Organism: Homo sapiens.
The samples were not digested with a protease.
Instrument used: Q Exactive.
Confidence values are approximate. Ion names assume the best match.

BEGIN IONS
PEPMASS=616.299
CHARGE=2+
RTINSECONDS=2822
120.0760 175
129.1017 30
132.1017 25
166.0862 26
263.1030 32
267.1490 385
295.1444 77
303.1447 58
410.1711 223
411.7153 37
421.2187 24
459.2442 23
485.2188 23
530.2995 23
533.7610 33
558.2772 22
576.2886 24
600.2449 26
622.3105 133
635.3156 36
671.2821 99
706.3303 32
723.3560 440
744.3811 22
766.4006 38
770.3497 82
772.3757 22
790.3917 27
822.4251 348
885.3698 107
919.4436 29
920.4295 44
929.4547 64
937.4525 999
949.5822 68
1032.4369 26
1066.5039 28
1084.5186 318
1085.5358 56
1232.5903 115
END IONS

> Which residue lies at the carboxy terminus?
Phenylalanine, written F.

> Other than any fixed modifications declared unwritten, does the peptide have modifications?
Nope.

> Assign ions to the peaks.
y1 +F 166.0862
y2 +H 303.1447
y3 +R 459.2442
y4 +Y 622.3105
y5 +T 723.3560
y6 +V 822.4251
y6++ 411.7153
y7 +D 937.4525
y8 +F 1084.5186
b2 +FF 295.1444
b3 +D 410.1711
b7 929.4547
b8 +H 1066.5039
b8++ 533.7610
y5-NH3 706.3303
y7-H2O 919.4436
y7-NH3 920.4295
a2 267.1490
internal FD 263.1030
internal TYR 421.2187
internal TYRH 558.2772

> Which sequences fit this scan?
FFDVTYRHF
Assignment confidence: high
Alternatives: nothing close